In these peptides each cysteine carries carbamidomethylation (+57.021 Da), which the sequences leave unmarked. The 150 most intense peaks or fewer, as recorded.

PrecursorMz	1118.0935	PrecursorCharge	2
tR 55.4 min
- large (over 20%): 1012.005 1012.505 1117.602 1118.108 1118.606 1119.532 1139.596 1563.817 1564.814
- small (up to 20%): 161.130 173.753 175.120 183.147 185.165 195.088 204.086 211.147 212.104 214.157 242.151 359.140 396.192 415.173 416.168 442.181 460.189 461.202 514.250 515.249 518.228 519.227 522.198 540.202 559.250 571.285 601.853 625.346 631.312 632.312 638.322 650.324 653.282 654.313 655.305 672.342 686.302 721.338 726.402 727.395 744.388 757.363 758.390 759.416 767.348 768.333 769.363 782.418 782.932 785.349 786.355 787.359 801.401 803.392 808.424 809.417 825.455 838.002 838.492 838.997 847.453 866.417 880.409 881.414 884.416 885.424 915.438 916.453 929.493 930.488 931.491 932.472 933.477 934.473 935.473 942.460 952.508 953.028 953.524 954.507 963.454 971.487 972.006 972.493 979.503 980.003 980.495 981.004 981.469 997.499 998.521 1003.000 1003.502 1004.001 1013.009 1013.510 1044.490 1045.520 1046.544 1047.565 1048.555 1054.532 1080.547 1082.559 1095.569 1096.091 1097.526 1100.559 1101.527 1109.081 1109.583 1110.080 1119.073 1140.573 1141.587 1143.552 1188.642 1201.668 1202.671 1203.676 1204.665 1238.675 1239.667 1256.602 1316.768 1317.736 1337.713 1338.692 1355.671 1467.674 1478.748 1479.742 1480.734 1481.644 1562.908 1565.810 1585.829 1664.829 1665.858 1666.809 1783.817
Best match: unknown

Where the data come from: The sample originates from Homo sapiens. The proteins underwent trypsin digestion. The fragmentation method was HCD, and the measurements were made on Q Exactive HF.